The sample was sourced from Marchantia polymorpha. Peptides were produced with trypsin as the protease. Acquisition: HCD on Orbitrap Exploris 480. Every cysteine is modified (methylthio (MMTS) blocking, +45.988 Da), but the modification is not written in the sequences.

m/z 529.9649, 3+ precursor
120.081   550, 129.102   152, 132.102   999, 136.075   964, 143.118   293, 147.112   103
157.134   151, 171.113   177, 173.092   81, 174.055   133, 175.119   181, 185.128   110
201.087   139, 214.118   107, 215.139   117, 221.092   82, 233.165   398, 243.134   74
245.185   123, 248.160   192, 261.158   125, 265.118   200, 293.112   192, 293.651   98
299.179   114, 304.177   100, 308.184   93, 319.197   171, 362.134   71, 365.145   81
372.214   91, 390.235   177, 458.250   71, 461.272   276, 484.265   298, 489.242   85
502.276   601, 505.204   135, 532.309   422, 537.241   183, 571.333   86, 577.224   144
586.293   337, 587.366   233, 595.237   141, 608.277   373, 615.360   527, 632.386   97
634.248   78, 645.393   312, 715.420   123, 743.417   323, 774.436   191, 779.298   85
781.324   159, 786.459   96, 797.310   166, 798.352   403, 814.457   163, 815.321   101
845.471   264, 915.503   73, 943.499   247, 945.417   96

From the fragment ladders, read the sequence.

Precursor m/z 529.9649, charge 3+, neutral mass 1586.873 Da.

Start at 19.018 (water plus a proton) and follow the y series from the C-terminus:
y1 147.112: +128.094 = K
y2 248.160: +101.048 = T
y3 319.197: +71.037 = A
y4 390.235: +71.038 = A
y5 461.272: +71.037 = A
y6 532.309: +71.037 = A
y7 645.393: +113.084 = L/I
y8 774.436: +129.043 = E
y9 845.471: +71.035 = A
Subtract the last y ion from the whole peptide (MH+): 742.41 = residues not identified by this step

The b series is read from the N-terminus and starts from a proton (1.007):
b2 304.177: +303.170 = a mass that would fit F + R
b4 502.276: +198.099 = a mass that would fit P + T
b5 615.360: +113.084 = L/I
b6 743.417: +128.057 = Q
b7 814.457: +71.040 = A
b8 943.499: +129.042 = E

Sequence with mass gaps: [303.170 Da][198.099 Da]LQAELAAAATK. L = Leu or Ile.

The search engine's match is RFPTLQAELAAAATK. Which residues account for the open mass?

303.170 = RF (calculated 303.170)
198.099 = PT (calculated 198.100)
Total: 1586.878 Da calculated, 1586.873 Da from the precursor.

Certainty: near certain, 99%
Fragment annotation: b4 at 502.276, imm. F at 120.081, b5 at 615.360, y6 at 532.309, b6 at 743.417, y7 at 645.393, b4-H2O at 484.265, y5 at 461.272, y9 at 845.471, b8 at 943.499, a5 at 587.366, y2 at 248.160, y8 at 774.436, y4 at 390.235, y3 at 319.197, b7 at 814.457, y1-H2O at 129.102, a6 at 715.420, b5-H2O++ at 299.179, internal AAA at 214.118, y1 at 147.112, b2 at 304.177, a7 at 786.459, b5++ at 308.184, b6++ at 372.214, a8 at 915.503